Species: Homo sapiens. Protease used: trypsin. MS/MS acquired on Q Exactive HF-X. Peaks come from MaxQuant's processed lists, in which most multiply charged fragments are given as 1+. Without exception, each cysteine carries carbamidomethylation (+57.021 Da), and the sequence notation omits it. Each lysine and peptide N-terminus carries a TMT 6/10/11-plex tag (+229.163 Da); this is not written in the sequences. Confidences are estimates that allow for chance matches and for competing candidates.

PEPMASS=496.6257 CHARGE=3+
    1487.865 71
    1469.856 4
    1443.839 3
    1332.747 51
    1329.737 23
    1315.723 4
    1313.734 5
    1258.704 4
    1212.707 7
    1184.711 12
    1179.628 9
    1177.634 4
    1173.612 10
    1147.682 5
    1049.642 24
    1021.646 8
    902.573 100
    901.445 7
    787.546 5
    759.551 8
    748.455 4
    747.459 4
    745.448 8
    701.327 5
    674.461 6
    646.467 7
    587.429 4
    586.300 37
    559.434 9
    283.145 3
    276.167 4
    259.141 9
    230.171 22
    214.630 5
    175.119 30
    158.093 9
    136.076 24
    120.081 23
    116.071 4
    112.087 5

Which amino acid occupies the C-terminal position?
It is arginine (R).

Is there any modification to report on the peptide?
None to report.

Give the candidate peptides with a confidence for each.
- KSLDFYTR: 99%

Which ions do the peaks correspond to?
y1 = 175.12, y2 = 276.17, y4 = 586.30, y5 = 701.33, y7 = 901.45, b1 = 587.43, b2 = 674.46, b3 = 787.55, b4 = 902.57, b5 = 1049.64, b6 = 1212.71, y1-NH3 = 158.09, y2-NH3 = 259.14, a1 = 559.43, a2 = 646.47, a3 = 759.55, a5 = 1021.65, a6 = 1184.71, precursor = 1487.87, imm(R-NH3) = 112.09, imm(F) = 120.08, imm(Y) = 136.08, whole tag = 230.17

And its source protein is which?
Lactoylglutathione lyase (GLO1, Q04760), residues 44 to 51.

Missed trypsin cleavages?
Missed sites: 1, after K1.